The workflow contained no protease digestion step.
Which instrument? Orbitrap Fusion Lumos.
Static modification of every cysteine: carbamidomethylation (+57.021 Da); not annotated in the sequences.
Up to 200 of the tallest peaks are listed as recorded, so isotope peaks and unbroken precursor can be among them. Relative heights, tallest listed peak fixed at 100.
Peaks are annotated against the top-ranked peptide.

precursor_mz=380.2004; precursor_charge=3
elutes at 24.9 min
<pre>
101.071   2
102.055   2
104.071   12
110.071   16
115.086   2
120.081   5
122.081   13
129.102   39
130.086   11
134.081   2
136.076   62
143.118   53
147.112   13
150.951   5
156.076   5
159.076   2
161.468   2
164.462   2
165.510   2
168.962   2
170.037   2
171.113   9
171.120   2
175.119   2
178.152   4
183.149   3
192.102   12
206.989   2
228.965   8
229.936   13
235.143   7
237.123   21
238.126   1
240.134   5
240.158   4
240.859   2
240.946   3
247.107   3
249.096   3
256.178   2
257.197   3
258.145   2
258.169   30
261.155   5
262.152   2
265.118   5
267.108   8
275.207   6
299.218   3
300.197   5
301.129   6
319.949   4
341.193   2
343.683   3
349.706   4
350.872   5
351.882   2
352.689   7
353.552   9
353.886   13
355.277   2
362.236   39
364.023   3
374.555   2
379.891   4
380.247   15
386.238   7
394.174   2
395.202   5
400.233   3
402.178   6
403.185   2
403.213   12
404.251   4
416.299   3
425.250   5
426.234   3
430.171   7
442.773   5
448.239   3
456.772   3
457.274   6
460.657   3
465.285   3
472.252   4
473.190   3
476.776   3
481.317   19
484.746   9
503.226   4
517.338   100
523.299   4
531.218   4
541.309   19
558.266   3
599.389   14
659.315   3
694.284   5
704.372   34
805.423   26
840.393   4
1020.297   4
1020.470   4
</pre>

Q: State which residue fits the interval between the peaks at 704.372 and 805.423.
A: Here the gap is 101.051, a match for threonine (T) with its residue mass of 101.048.

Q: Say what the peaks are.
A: 102.055 immonium E, 110.071 immonium H, 129.102 y1-H2O, 130.086 y1-NH3, 136.076 immonium Y, 143.118 a2, 147.112 y1, 171.113 b2, 257.197 y2-H2O, 262.152 y4-H2O++, 275.207 y2, 343.683 y5-H2O++, 352.689 y5++, 386.238 y3-H2O, 395.202 internal-HEK, 402.178 internal-TYH, 403.185 internal-TYH isotope, 403.213 y6++, 404.251 y3, 430.171 internal-YHE, 484.746 y7++, 523.299 y4-H2O, 531.218 internal-TYHE, 541.309 y4, 558.266 internal-YHEK, 704.372 y5, 805.423 y6

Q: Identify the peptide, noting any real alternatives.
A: AVYTYHEKK
Assignment confidence: 99%
Alternative assignments: none